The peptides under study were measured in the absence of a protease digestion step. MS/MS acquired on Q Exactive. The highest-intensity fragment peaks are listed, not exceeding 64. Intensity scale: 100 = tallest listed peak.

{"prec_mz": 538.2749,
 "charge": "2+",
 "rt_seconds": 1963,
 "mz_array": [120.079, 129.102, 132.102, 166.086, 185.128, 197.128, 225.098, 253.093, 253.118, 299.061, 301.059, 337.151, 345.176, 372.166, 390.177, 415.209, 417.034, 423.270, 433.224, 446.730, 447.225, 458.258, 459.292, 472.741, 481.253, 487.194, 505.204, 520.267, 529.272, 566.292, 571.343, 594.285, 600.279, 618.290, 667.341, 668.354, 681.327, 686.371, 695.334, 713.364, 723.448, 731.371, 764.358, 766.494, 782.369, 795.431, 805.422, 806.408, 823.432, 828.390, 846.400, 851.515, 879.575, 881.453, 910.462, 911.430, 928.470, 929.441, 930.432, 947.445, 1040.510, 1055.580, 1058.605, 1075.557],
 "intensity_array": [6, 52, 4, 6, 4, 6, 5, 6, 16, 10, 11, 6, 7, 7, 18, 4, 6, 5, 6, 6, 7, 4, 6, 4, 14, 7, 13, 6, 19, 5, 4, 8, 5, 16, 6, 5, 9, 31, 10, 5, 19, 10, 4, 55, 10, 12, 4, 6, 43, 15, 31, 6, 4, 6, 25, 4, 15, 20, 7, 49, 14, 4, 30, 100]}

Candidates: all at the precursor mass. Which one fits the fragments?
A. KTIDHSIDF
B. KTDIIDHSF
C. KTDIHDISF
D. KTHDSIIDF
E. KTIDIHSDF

Candidate B.

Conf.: 99%
Fragment ions: y1 at 166.09 | y2 at 253.12 | y3 at 390.18 | y4 at 505.20 | y5 at 618.29 | y6 at 731.37 | y7 at 846.40 | y8 at 947.45 | b3 at 345.18 | b4 at 458.26 | b5 at 571.34 | b6 at 686.37 | b7 at 823.43 | b8 at 910.46 | y3-H2O at 372.17 | y4-H2O at 487.19 | y5-H2O at 600.28 | y6-H2O at 713.36 | y7-H2O at 828.39 | y8-H2O at 929.44 | b6-H2O at 668.35 | b7-H2O at 805.42 | b7-NH3 at 806.41 | b8-H2O 2+ at 446.73 | b8-NH3 2+ at 447.23 | a7 at 795.43 | prec-H2O 2+ at 529.27 | int. HS at 225.10 | int. DH at 253.09 | imm F at 120.08